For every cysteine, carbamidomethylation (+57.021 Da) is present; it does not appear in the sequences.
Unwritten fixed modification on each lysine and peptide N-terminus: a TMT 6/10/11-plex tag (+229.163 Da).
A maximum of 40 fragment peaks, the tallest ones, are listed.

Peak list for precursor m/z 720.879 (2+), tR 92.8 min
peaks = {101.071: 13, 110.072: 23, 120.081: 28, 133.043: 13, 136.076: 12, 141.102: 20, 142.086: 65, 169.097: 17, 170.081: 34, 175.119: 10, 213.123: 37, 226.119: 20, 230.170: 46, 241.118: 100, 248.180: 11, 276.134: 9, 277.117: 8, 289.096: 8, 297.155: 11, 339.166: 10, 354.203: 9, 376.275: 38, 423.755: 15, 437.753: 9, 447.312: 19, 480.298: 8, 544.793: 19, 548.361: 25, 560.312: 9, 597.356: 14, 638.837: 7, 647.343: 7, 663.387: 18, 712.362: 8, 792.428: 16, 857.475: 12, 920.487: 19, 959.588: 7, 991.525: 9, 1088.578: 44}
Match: DRLPYICQF
Estimated probability: 55%
Also possible: something unlisted (45%)
Labelled peaks:
- 437.753: b5 2+
- 276.134: y2-H2O
- 277.117: y2-NH3
- 597.356: b3-NH3
- 857.475: b5-NH3
- 712.362: precursor-NH3 2+
- 101.071: imm Q
- 120.081: imm F
- 133.043: imm C(cam)
- 136.076: imm Y
- 230.170: intact tag

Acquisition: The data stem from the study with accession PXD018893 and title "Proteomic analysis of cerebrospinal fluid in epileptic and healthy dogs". Organism of origin: Canis lupus familiaris. Sample conditions: material: cerebrospinal fluid. Proteins were proteolysed with trypsin. Instrument | Q Exactive Plus.